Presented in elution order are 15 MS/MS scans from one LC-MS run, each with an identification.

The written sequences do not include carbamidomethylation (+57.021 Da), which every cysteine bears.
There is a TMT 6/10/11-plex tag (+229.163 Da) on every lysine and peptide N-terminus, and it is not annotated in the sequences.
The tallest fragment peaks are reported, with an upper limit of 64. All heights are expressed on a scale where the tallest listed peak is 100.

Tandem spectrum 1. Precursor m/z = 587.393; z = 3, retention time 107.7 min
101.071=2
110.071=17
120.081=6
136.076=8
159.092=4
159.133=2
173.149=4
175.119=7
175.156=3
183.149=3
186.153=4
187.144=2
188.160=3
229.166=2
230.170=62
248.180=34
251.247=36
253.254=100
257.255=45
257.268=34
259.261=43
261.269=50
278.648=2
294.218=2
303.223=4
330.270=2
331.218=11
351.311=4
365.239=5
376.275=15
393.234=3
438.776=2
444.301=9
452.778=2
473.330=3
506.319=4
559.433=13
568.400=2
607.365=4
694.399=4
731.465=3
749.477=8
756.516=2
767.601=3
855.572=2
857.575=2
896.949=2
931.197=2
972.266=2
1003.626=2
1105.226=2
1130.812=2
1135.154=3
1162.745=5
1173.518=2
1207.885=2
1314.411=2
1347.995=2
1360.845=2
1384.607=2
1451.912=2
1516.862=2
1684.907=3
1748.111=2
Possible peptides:
1. TLPIKYPLK (prob. 90%)
Bond coverage: 4 of 8
From protein: Isoleucine--tRNA ligase, cytoplasmic (MGAL_10B019699, A0A8B6DZ60)
Peak identities: 230.170 is intact tag, 376.275 is y1, 331.218 is b1, 444.301 is b2, 136.076 is Y immonium, 749.477 is y4, 303.223 is a1, 731.465 is y4-H2O, 568.400 is y3-H2O

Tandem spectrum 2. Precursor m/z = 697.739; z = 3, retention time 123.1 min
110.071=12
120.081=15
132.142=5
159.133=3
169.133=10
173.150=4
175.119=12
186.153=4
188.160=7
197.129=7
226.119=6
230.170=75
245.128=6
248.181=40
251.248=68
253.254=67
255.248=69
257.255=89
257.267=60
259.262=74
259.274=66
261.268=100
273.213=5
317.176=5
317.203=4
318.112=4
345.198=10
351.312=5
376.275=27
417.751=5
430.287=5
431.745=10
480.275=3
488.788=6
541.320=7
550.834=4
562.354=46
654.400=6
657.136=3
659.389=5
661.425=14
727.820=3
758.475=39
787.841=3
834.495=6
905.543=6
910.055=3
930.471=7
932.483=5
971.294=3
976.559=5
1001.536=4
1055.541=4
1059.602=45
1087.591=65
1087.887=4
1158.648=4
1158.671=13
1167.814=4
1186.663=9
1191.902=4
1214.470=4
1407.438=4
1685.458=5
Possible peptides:
1. DKCPQVFPVWK (prob. 99%)
Bond coverage: 9 of 10
From protein: Solute carrier family 44 (Choline transporter-like protein), member 1 (MGAL_10B025037, A0A8B6HK85)
Peak identities: 230.170 is intact tag, 1087.591 is b5, 562.354 is y2, 1059.602 is a5, 758.475 is y4, 376.275 is y1, 120.081 is F immonium, 661.425 is y3, 1158.671 is a6, 431.745 is b3 2+, 345.198 is b1, 1186.663 is b6, 905.543 is y5, 834.495 is a3, 317.203 is a1, 480.275 is b4 2+

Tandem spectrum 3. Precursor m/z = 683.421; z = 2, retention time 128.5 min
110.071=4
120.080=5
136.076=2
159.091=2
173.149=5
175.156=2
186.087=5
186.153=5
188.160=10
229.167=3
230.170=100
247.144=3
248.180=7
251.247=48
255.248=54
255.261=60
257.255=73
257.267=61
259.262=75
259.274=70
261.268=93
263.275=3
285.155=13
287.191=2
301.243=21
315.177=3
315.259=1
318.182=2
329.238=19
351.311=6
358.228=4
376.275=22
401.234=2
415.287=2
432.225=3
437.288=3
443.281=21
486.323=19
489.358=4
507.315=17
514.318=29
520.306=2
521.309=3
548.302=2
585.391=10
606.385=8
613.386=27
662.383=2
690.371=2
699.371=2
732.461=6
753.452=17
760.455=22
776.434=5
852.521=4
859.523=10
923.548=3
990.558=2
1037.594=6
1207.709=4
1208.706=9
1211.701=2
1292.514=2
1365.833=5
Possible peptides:
1. VNAVFVMK (prob. 99%)
Bond coverage: 7 of 7
From protein: DNA endonuclease RBBP8 (MGAL_10B029839, A0A8B6EYW9)
Peak identities: 230.170 is intact tag, 514.318 is b3, 613.386 is b4, 760.455 is b5, 376.275 is y1, 443.281 is b2, 301.243 is a1, 486.323 is a3, 329.238 is b1, 507.315 is y2, 753.452 is y4, 285.155 is int. NAV, 585.391 is a4, 859.523 is b6, 606.385 is y3, 1037.594 is y7, 732.461 is a5, 120.080 is F immonium, 1365.833 is parent, 852.521 is y5, 432.225 is int. NAVF, 415.287 is a2, 318.182 is int. AVF, 990.558 is b7

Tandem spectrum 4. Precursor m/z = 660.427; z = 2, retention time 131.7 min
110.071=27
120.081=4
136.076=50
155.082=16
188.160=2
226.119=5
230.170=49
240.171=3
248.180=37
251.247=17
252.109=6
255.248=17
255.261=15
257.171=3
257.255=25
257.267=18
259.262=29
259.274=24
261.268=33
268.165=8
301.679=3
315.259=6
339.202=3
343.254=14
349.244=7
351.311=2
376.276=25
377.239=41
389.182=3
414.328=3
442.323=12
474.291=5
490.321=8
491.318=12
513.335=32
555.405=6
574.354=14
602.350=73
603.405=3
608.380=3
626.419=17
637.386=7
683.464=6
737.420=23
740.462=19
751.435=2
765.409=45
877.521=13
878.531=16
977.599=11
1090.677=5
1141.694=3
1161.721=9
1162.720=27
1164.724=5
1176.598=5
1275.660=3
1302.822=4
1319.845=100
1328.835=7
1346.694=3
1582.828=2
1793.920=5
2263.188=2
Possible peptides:
1. LVLQFNK (prob. 90%)
Bond coverage: 6 of 6
From protein: Amine oxidase domain-containing protein (MGAL_10B047620, A0A8B6EDY4)
Peak identities: 1319.845 is parent, 230.170 is intact tag, 376.276 is y1, 878.531 is y5, 343.254 is b1, 442.323 is b2, 977.599 is y6, 490.321 is y2, 637.386 is y3, 683.464 is b4, 315.259 is a1, 555.405 is b3, 120.081 is F immonium, 414.328 is a2

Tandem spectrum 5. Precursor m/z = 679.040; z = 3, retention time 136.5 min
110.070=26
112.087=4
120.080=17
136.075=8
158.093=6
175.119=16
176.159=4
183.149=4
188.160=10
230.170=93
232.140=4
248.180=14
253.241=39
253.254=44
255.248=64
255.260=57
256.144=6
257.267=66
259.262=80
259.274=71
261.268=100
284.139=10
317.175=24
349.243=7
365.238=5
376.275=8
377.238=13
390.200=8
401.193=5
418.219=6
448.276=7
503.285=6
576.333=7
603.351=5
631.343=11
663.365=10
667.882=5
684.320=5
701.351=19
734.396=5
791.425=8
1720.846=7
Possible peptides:
1. FAQSAGWKPWWGR (prob. 99%)
Bond coverage: 10 of 12
From protein: Large ribosomal subunit protein uL3m (MGAL_10B013492, A0A8B6ETQ1)
Peak identities: 230.170 is intact tag, 701.351 is y5, 120.080 is F immonium, 175.119 is y1, 377.238 is b1, 663.365 is b4, 791.425 is b6, 448.276 is b2, 576.333 is b3, 349.243 is a1, 158.093 is y1-NH3, 418.219 is y3, 401.193 is y3-NH3, 734.396 is b5, 667.882 is b8 2+, 684.320 is y5-NH3, 232.140 is y2, 112.087 is R-NH3 immonium

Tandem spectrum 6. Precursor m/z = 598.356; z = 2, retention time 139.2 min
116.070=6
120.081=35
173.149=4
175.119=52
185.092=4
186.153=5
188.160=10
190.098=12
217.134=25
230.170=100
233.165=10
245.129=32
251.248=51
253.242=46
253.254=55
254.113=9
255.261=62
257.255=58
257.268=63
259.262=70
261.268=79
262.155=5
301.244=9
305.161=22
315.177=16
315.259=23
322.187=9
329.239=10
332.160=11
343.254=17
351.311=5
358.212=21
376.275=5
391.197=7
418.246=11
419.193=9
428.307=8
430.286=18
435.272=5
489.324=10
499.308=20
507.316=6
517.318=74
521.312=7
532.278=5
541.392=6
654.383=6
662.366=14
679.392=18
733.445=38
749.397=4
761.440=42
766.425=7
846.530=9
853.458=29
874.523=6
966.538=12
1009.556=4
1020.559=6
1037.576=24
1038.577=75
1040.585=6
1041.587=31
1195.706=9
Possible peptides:
1. ISSPFLFR (prob. 99%)
Bond coverage: 6 of 7
Peak identities: 230.170 is intact tag, 517.318 is b3, 175.119 is y1, 761.440 is b5, 733.445 is a5, 120.081 is F immonium, 853.458 is y7, 315.259 is a1, 305.161 is y2-NH3, 358.212 is int. PFL, 499.308 is b3-H2O, 430.286 is b2, 679.392 is y5, 343.254 is b1, 662.366 is y5-NH3, 332.160 is int. SPF, 418.246 is y3-NH3, 489.324 is a3, 846.530 is a6, 1195.706 is parent, 322.187 is y2, 419.193 is int. SSPF, 766.425 is y6, 874.523 is b6, 435.272 is y3, 749.397 is y6-NH3

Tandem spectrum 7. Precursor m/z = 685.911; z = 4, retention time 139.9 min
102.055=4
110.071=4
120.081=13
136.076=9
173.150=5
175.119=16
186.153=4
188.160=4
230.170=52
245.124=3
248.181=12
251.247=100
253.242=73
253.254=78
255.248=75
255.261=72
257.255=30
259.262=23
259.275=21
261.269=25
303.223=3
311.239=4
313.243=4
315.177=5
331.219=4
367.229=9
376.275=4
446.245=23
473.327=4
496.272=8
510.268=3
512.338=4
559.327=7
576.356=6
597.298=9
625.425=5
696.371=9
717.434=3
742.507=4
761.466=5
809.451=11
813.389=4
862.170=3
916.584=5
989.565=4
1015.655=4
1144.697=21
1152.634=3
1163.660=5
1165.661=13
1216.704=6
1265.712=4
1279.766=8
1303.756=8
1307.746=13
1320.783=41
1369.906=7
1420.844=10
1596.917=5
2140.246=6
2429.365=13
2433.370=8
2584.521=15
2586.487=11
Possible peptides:
1. TDIKVEYLPGKIVSFTSR (prob. 99%)
Bond coverage: 13 of 17
From protein: VWFD domain-containing protein (MGAL_10B042482, A0A8B6HNU7)
Peak identities: 230.170 is intact tag, 1320.783 is y10, 446.245 is b2, 1144.697 is b6, 175.119 is y1, 120.081 is F immonium, 809.451 is y7, 1420.844 is b8, 597.298 is y5, 696.371 is y6, 136.076 is Y immonium, 1303.756 is y10-NH3, 559.327 is b3, 1596.917 is y12, 916.584 is b4, 625.425 is int. LPGK, 102.055 is E immonium, 1015.655 is b5, 512.338 is int. PGK, 331.219 is b1, 245.124 is y2-NH3, 717.434 is y11 2+, 303.223 is a1, 510.268 is y4

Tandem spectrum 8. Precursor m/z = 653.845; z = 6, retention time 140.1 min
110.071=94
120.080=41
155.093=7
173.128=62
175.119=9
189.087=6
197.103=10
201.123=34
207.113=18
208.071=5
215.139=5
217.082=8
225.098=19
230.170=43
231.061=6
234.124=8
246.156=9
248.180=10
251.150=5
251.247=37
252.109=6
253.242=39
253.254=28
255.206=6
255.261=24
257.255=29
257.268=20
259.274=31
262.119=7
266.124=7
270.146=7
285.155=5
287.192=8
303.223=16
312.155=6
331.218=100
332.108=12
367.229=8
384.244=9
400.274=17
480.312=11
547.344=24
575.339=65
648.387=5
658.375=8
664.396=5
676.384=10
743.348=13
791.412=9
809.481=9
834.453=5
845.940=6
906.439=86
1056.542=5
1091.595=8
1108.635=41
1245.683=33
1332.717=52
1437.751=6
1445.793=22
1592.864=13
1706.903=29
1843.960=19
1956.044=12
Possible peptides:
1. TPFTDDITVSFSHQGVLHNFISHGEIGYKGR (prob. 90%)
Bond coverage: 14 of 30
From protein: VWFD domain-containing protein (MGAL_10B092382A, A0A8B6HNF8)
Peak identities: 331.218 is b1, 110.071 is H immonium, 906.439 is b6, 575.339 is b3, 173.128 is int. TV-CO, 1332.717 is y10, 230.170 is intact tag, 1108.635 is y8, 120.080 is F immonium, 201.123 is int. TV, 1245.683 is y9, 1706.903 is y13, 547.344 is a3, 1445.793 is y11, 225.098 is int. SH, 1843.960 is y14, 400.274 is a2, 303.223 is a1, 1592.864 is y12, 332.108 is int. TDD, 197.103 is int. SH-CO, 676.384 is b4, 791.412 is b5, 175.119 is y1, 809.481 is y5, 217.082 is int. TD, 234.124 is int. NF-CO, 658.375 is b4-H2O, 1091.595 is y8-NH3, 266.124 is int. HQ, 262.119 is int. NF, 231.061 is int. DD, 252.109 is int. HN, 189.087 is int. TD-CO, 285.155 is int. QGV, 251.150 is int. LH, 215.139 is int. IT, 648.387 is a4

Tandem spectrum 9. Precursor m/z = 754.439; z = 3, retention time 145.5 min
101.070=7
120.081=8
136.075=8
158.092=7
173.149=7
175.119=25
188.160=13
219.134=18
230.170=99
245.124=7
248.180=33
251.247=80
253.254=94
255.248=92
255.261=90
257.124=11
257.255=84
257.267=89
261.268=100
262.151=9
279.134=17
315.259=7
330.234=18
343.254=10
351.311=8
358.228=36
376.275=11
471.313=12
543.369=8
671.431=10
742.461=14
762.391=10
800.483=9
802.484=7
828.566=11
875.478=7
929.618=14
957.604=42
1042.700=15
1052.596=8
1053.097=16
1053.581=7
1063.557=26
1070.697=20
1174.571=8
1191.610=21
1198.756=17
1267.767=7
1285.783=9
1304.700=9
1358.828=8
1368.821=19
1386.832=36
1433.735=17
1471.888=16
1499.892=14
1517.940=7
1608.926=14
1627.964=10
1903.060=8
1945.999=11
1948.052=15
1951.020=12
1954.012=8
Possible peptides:
1. QIKEIQSTLQQMISR (prob. 99%)
Bond coverage: 12 of 14
From protein: Vitellogenin (MGAL_10B083961, A0A8B6F3S5)
Peak identities: 230.170 is intact tag, 957.604 is b4, 1386.832 is b8, 358.228 is b1, 1063.557 is y9, 175.119 is y1, 1191.610 is y10, 1070.697 is b5, 1368.821 is b8-H2O, 330.234 is a1, 1198.756 is b6, 1433.735 is y12, 1042.700 is a5, 929.618 is a4, 471.313 is b2, 828.566 is b3, 762.391 is y6, 1627.964 is b10, 1285.783 is b7, 262.151 is y2, 1304.700 is y11, 1174.571 is y10-NH3, 101.070 is Q immonium, 245.124 is y2-NH3, 158.092 is y1-NH3, 875.478 is y7, 1267.767 is b7-H2O

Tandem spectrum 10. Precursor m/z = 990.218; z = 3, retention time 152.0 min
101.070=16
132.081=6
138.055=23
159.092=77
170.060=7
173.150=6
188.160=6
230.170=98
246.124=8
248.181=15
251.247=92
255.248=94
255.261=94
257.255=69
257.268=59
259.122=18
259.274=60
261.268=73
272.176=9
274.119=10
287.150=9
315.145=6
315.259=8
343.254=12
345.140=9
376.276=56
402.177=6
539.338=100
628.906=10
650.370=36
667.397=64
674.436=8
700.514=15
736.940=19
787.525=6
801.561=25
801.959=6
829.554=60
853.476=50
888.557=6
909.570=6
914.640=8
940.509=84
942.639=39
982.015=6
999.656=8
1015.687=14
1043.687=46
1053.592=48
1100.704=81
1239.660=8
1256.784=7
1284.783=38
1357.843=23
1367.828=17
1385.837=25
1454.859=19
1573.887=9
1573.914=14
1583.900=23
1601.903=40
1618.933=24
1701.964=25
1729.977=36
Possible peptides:
1. LKELTGPSTSEQWLSWQYK (prob. 99%)
Bond coverage: 17 of 18
From protein: dynamin GTPase (MGAL_10B028612, A0A8B6ESA5)
Peak identities: 539.338 is y2, 230.170 is intact tag, 940.509 is y5, 1100.704 is b6, 159.092 is W immonium, 667.397 is y3, 829.554 is b3, 376.276 is y1, 853.476 is y4, 1053.592 is y6, 1043.687 is b5, 1601.903 is b11, 942.639 is b4, 1284.783 is b8, 650.370 is y3-NH3, 1729.977 is b12, 1385.837 is b9, 801.561 is a3, 1357.843 is a9, 1583.900 is b11-H2O, 736.940 is b10 2+, 1454.859 is b10-H2O, 1367.828 is b9-H2O, 101.070 is Q immonium, 700.514 is b2, 1015.687 is a5, 1573.914 is a11, 343.254 is b1, 274.119 is int. SW, 345.140 is int. SEQ, 287.150 is int. QW-CO, 246.124 is int. SW-CO, 1239.660 is y7, 315.259 is a1, 914.640 is a4, 402.177 is int. SWQ, 315.145 is int. QW

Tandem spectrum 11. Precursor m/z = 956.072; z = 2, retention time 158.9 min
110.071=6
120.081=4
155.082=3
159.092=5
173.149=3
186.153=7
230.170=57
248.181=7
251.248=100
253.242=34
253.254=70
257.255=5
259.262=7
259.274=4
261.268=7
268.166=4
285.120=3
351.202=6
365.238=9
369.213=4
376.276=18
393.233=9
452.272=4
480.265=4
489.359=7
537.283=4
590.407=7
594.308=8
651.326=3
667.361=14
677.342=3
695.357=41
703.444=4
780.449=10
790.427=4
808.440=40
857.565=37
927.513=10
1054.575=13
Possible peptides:
1. YSGGTIFVPGLTIK (prob. 99%)
Bond coverage: 10 of 13
From protein: Obscurin-RhoGEF (MGAL_10B050380, A0A8B6D3Z8)
Peak identities: 230.170 is intact tag, 695.357 is b5, 808.440 is b6, 857.565 is y6, 376.276 is y1, 667.361 is a5, 1054.575 is b8, 780.449 is a6, 365.238 is a1, 393.233 is b1, 594.308 is b4, 590.407 is y3, 489.359 is y2, 369.213 is int. PGLT, 480.265 is b2, 120.081 is F immonium, 452.272 is a2, 537.283 is b3, 268.166 is int. PGL, 790.427 is b6-H2O, 677.342 is b5-H2O

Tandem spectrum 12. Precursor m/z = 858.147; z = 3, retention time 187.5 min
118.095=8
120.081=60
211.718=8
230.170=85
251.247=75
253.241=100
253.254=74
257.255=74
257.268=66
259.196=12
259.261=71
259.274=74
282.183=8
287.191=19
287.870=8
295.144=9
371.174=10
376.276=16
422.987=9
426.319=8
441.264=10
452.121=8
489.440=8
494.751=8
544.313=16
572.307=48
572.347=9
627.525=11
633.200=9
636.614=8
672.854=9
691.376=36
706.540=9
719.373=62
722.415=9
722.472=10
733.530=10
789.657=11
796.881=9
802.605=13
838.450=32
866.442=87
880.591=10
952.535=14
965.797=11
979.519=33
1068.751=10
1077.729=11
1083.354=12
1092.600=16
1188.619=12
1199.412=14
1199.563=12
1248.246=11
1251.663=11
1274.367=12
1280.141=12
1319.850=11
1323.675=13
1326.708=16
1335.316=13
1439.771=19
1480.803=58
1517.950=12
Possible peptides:
1. GPGMFFILPCLDDFKK (prob. 99%)
Bond coverage: 10 of 15
Peak identities: 866.442 is b6, 230.170 is intact tag, 719.373 is b5, 120.081 is F immonium, 1480.803 is y8, 572.307 is b4, 691.376 is a5, 979.519 is b7, 838.450 is a6, 287.191 is b1, 1092.600 is b8, 376.276 is y1, 259.196 is a1, 733.530 is y2, 371.174 is int. LPC, 880.591 is y3, 441.264 is b3

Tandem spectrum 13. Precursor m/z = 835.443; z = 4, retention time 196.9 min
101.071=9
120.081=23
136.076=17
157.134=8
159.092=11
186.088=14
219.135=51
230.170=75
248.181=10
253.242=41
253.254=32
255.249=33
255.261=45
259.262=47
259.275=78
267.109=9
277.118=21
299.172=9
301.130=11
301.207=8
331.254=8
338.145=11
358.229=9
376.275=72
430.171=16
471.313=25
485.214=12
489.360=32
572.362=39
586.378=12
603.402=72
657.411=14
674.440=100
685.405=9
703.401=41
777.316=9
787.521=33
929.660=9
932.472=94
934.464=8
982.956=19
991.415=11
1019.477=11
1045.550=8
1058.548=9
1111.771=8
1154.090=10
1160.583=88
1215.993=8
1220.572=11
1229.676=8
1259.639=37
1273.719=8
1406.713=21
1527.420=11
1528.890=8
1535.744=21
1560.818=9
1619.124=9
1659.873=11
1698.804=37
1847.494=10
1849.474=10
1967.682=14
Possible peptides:
1. AGLTMNDIDVFEYHEAFAGQILANLK (prob. 99%)
Bond coverage: 18 of 25
From protein: acetyl-CoA C-acyltransferase (MGAL_10B049419, A0A8B6C1E9)
Peak identities: 674.440 is y4, 932.472 is b7, 1160.583 is b9, 230.170 is intact tag, 603.402 is y3, 376.275 is y1, 703.401 is b5, 572.362 is b4, 1259.639 is b10, 1698.804 is b13, 787.521 is y5, 489.360 is y2, 471.313 is b3, 120.081 is F immonium, 1406.713 is b11, 1535.744 is b12, 277.118 is int. FE, 982.956 is b15 2+, 136.076 is Y immonium, 430.171 is int. EYH, 186.088 is int. GQ, 657.411 is y4-NH3, 485.214 is int. HEAF, 586.378 is y3-NH3, 301.130 is int. YH, 338.145 is int. HEA, 267.109 is int. HE, 358.229 is b2, 299.172 is int. GQI, 101.071 is Q immonium, 301.207 is b1, 1045.550 is b8

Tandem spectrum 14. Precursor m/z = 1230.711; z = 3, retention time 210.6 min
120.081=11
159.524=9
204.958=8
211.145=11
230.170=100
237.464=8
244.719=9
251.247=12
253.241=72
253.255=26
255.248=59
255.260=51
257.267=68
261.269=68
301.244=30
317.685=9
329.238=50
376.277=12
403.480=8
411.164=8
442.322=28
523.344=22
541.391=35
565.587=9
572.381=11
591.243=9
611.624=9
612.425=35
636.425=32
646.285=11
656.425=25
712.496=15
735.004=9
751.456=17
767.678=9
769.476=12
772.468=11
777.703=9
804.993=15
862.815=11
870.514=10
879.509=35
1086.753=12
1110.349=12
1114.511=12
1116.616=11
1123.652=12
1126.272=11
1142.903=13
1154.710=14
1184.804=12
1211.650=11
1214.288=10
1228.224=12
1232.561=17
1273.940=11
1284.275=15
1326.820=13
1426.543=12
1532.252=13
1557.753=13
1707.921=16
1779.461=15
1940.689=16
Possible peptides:
1. VIVAINKDPEAPIFQVADYGLVQDLFK (prob. 90%)
Bond coverage: 12 of 26
From protein: Electron transfer flavoprotein subunit alpha (MGAL_10B018844, A0A8B6GN87)
Peak identities: 230.170 is intact tag, 329.238 is b1, 879.509 is y5, 541.391 is b3, 612.425 is b4, 636.425 is y3, 301.244 is a1, 442.322 is b2, 656.425 is b8 2+, 523.344 is y2, 751.456 is y4, 1707.921 is y13-NH3, 804.993 is b11 2+, 1123.652 is b17-H2O 2+, 376.277 is y1, 769.476 is b10 2+, 120.081 is F immonium

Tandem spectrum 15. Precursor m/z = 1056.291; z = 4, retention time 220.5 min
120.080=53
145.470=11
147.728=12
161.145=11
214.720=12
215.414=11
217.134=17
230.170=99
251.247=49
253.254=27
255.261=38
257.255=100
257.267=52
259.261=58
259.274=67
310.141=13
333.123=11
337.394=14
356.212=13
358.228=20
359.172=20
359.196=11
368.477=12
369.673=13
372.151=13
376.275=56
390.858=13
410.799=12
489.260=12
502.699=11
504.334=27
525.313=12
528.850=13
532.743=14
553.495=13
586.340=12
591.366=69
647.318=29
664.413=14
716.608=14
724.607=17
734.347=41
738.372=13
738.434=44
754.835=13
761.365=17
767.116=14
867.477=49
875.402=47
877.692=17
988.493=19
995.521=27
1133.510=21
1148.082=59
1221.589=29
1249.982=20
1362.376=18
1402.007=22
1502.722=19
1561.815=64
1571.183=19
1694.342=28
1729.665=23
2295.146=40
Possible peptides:
1. QSSDNNIESKPFNFLDLFMNLANEQEFSQK (prob. 90%)
Bond coverage: 13 of 29
From protein: Vitellogenin domain-containing protein (MGAL_10B068583, A0A8B6DJL7)
Peak identities: 230.170 is intact tag, 591.366 is y3, 1561.815 is b10, 1148.082 is b16 2+, 376.275 is y1, 120.080 is F immonium, 867.477 is y5, 875.402 is b6, 738.434 is y4, 734.347 is int. PFNFLD, 2295.146 is b16, 1221.589 is y8-NH3, 647.318 is b4, 504.334 is y2, 995.521 is y6, 359.172 is int. PFN, 358.228 is b1, 988.493 is b7, 761.365 is b5, 372.151 is int. NEQ, 489.260 is y6-H2O 2+

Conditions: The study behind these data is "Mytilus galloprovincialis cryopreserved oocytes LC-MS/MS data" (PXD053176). This sample is of Mytilus galloprovincialis origin. The study tests how two cryoprotectants, dimethyl sulfoxide and ethylene glycol, affect Mediterranean mussel oocytes, either alone with flash freezing or followed by monitored slow freezing, against seawater controls. Oocytes from four females were split into five treatments. The 20 samples were TMT-labelled and pooled, so each run holds a mix of conditions. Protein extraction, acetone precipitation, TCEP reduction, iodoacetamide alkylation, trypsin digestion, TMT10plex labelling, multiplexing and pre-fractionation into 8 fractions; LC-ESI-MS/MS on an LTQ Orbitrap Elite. Sample conditions: material: oocytes; multiplexed conditions: seawater control, DMSO 1.5 M, ethylene glycol 1.5 M, each cryoprotectant with flash freezing or monitored slow freezing; fraction: 8. The sample was digested using trypsin. Instrument used: LTQ Orbitrap Elite.